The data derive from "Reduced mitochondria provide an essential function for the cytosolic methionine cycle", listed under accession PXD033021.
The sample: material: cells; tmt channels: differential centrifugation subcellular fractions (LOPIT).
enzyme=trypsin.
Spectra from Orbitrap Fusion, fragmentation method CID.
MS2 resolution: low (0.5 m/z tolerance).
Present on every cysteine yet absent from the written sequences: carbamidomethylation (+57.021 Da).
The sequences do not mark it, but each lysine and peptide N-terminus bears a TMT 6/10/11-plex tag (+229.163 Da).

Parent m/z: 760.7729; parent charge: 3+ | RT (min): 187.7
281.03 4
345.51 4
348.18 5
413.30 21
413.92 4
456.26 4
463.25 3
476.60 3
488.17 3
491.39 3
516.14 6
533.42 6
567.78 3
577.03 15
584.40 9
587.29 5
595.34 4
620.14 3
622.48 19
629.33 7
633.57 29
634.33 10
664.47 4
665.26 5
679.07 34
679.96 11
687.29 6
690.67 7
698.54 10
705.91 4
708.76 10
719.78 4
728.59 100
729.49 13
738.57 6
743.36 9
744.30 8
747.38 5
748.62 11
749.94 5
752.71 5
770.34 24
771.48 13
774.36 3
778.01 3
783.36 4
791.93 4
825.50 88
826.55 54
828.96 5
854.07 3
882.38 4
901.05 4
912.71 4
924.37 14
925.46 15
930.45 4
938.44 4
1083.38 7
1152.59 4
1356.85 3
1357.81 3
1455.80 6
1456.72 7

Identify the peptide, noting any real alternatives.
LLQWPSECLVPVLDLLR - high, 99%

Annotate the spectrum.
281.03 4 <n/a>
345.51 4 <n/a>
348.18 5 <n/a>
413.30 21 <y7++>
413.92 4 <n/a>
456.26 4 <b2+>
463.25 3 <n/a>
476.60 3 <n/a>
488.17 3 <n/a>
491.39 3 <n/a>
516.14 6 <y4+>
533.42 6 <n/a>
567.78 3 <n/a>
577.03 15 <n/a>
584.40 9 <b3+>
587.29 5 <n/a>
595.34 4 <n/a>
620.14 3 <n/a>
622.48 19 <b8++>
629.33 7 <y5+>
633.57 29 <n/a>
634.33 10 <n/a>
664.47 4 <n/a>
665.26 5 <n/a>
679.07 34 <b9++>
679.96 11 <n/a>
687.29 6 <n/a>
690.67 7 <n/a>
698.54 10 <y12-H2O++>
705.91 4 <n/a>
708.76 10 <n/a>
719.78 4 <n/a>
728.59 100 <b10++ or y6+>
729.49 13 <n/a>
738.57 6 <n/a>
743.36 9 <n/a>
744.30 8 <n/a>
747.38 5 <n/a>
748.62 11 <n/a>
749.94 5 <n/a>
752.71 5 <n/a>
770.34 24 <b4+>
771.48 13 <b4+ 13C>
774.36 3 <n/a>
778.01 3 <n/a>
783.36 4 <n/a>
791.93 4 <n/a>
825.50 88 <y7+>
826.55 54 <n/a>
828.96 5 <n/a>
854.07 3 <n/a>
882.38 4 <n/a>
901.05 4 <n/a>
912.71 4 <n/a>
924.37 14 <y8+>
925.46 15 <n/a>
930.45 4 <n/a>
938.44 4 <n/a>
1083.38 7 <b7+>
1152.59 4 <n/a>
1356.85 3 <b9+>
1357.81 3 <b9+ 13C>
1455.80 6 <b10+>
1456.72 7 <n/a>

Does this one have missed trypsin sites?
No missed sites.

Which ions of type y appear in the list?
y4, y5, y7 and y8.